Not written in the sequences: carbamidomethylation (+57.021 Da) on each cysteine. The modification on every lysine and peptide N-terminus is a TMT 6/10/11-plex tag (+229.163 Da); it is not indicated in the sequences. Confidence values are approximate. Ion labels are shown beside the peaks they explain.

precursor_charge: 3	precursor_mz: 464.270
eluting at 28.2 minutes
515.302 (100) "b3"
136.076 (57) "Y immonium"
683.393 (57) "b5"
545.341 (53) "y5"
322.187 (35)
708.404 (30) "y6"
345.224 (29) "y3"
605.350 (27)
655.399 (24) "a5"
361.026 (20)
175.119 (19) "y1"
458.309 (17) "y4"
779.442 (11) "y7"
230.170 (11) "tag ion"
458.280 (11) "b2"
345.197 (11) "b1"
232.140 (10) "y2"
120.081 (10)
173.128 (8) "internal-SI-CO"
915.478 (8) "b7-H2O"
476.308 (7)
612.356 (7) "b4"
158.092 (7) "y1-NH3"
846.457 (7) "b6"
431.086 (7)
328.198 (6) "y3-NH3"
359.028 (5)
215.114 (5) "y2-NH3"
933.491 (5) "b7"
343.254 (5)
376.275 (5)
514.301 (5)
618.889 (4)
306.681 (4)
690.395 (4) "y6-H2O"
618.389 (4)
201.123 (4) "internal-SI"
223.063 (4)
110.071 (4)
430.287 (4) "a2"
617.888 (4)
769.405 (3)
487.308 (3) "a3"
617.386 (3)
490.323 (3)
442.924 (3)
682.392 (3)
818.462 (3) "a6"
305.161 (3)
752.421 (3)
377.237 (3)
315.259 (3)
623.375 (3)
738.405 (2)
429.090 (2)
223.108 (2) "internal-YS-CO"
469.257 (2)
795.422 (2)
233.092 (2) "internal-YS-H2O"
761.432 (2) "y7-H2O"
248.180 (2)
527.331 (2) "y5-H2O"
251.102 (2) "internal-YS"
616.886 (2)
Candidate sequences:
1) DLGPAYSILGR	confident
Modifications: only the fixed ones | Formula: C60[13C]4H104N15[15N]O18 | Intensity explained: 73% | Organism: Homo sapiens | Measured neutral mass: 1389.788 Da | Residues whose order the peaks leave open: none

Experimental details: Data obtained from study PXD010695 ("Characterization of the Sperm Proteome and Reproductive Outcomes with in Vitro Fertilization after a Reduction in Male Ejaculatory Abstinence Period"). Sampled organism(s): Homo sapiens. Conditions of this sample: material: sperm from semen; clinical group: normal. Enzymatic digestion was performed using trypsin. Peptides were fragmented with HCD and the spectra were recorded on Orbitrap Fusion.